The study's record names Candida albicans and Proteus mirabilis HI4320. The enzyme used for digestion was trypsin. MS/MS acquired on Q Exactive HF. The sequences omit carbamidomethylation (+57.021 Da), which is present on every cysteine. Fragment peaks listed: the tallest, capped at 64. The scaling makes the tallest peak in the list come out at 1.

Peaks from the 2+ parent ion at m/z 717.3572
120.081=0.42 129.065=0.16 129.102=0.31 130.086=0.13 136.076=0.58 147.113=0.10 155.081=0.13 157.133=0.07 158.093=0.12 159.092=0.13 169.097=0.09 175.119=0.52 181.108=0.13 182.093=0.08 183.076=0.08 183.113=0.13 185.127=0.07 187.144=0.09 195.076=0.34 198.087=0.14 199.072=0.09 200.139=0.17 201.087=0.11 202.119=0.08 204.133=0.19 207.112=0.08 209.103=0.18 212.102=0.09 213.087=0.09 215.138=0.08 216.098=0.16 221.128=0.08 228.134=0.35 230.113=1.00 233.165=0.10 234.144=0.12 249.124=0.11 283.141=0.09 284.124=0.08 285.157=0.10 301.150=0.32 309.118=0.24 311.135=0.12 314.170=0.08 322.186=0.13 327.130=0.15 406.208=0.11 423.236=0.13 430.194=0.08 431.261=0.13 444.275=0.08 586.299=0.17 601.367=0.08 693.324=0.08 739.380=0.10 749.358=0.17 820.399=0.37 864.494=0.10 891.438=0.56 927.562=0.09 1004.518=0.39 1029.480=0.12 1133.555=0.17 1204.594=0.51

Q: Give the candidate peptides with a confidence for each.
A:
1) TQAELAAYYTFR (confidence 0.99)

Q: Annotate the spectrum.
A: [(175.119, "y1"), (322.186, "y2"), (423.236, "y3"), (586.299, "y4"), (749.358, "y5"), (820.399, "y6"), (891.438, "y7"), (1004.518, "y8"), (1133.555, "y9"), (1204.594, "y10"), (230.113, "b2"), (301.150, "b3"), (430.194, "b4"), (158.093, "y1-17"), (406.208, "y3-17"), (212.102, "b2-18"), (213.087, "b2-17"), (283.141, "b3-18"), (284.124, "b3-17"), (202.119, "a2"), (157.133, "LA-28 internal"), (183.076, "AE-18 internal"), (185.127, "LA internal"), (201.087, "AE internal"), (221.128, "TF-28 internal"), (249.124, "TF internal"), (314.170, "AEL internal"), (120.081, "imm(F)"), (136.076, "imm(Y)")]

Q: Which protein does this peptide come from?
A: Acetyltransferase (PMI2873, B4EZB3, Proteus mirabilis), residues 9 to 20.